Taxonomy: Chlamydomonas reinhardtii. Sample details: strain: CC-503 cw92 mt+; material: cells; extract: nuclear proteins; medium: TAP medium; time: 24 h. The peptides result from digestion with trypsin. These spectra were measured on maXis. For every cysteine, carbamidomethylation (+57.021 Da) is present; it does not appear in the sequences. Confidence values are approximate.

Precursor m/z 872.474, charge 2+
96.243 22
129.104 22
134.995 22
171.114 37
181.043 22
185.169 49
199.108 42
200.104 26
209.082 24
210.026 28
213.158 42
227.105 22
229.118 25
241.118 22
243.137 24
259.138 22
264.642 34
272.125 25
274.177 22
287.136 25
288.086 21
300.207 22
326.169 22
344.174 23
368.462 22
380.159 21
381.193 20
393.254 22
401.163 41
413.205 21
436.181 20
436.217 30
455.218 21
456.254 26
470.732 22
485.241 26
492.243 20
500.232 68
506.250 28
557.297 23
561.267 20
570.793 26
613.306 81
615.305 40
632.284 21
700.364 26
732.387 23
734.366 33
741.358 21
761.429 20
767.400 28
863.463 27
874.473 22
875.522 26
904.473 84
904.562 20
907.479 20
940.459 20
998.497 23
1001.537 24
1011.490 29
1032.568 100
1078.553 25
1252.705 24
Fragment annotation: b2 213.158 | VDG internal 272.125 | y2-17 287.136 | DGDL internal 401.163 | y4 492.243 | b5 500.232 | y13-17^2 700.364 | y6 734.366 | parent-18^2 863.463 | y8 904.473 | y9 1032.568 | b12 1252.705
Proposed peptides:
1. LVDGDLVKAVEISTER: very likely, 90%
Mods: none | Calculated mass: 1742.9414 Da | Explained intensity: 28% | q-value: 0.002 | Organism: Chlamydomonas reinhardtii